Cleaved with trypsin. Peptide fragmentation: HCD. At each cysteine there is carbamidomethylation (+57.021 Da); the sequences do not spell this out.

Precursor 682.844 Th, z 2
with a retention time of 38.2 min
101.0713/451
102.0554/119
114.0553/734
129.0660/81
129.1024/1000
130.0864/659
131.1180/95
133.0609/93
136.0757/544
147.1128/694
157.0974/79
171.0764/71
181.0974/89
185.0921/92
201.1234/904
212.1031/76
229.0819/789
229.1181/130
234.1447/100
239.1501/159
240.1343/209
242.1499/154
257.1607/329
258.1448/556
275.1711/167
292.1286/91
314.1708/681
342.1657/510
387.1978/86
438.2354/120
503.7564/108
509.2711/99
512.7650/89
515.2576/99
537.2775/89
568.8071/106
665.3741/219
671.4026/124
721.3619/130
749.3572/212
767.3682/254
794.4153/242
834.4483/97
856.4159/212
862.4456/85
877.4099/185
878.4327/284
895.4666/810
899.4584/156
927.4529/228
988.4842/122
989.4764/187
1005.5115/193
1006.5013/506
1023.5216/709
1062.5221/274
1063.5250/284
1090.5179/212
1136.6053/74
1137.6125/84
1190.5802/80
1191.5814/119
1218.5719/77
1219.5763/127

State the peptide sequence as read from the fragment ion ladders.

At charge 2+, a precursor m/z of 682.844 gives a neutral mass of 1363.673 Da.

y fragments, read from the C-terminus, starting with one water and one proton (19.018):
y1 147.1128: +128.0950 = K
y2 275.1711: +128.0583 = Q
y3 438.2354: +163.0643 = Y
y4 509.2711: +71.0357 = A
y5 665.3741: +156.1030 = R
y6 794.4153: +129.0412 = E
y7 895.4666: +101.0513 = T
y8 1023.5216: +128.0550 = Q
y9 1136.6053: +113.0837 = L/I
From the final y ion to the whole peptide (MH+): 228.08 = a gap, perhaps M + P, or N + N

With a proton (1.007) as the starting point, the b ladder from the N-terminus reads:
b1 114.0553: +113.0480 = A with the terminal +42.01
b2 229.0819: +115.0266 = D
b3 342.1657: +113.0838 = L/I
b? 856.4159: +514.2502 = a gap (residues unknown)
b? 927.4529: +71.0370 = A
b? 1090.5179: +163.0650 = Y
b? 1218.5719: +128.0540 = Q
MH+ minus water minus the last b ion: 128.10 = K

Sequence matched: (+42.01)-ADIQTERAYQK (theoretical mass 1363.673 Da). The mass differences alone cannot distinguish L from I.

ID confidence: 99%
Fragment matches:
- immonium Q, 101.0713
- immonium E, 102.0554
- b(1), 114.0553
- y(1)-H2O, 129.1024
- y(1)-NH3, 130.0864
- immonium Y, 136.0757
- y(1), 147.1128
- internal-DI-CO, 201.1234
- b(2), 229.0819
- internal-DI, 229.1181
- internal-IQ, 242.1499
- y(2)-H2O, 257.1607
- y(2)-NH3, 258.1448
- y(2), 275.1711
- internal-YQ, 292.1286
- a(3), 314.1708
- b(3), 342.1657
- internal-TER, 387.1978
- y(3), 438.2354
- y(8)-NH3++, 503.7564
- y(4), 509.2711
- internal-QTER, 515.2576
- y(9)++, 568.8071
- y(5), 665.3741
- y(6), 794.4153
- b(7), 856.4159
- y(7)-NH3, 878.4327
- y(7), 895.4666
- a(8), 899.4584
- b(8), 927.4529
- y(8)-H2O, 1005.5115
- y(8)-NH3, 1006.5013
- y(8), 1023.5216
- a(9), 1062.5221
- a(9) isotope, 1063.5250
- b(9), 1090.5179
- y(9), 1136.6053
- y(9) isotope, 1137.6125
- a(10), 1190.5802
- b(10), 1218.5719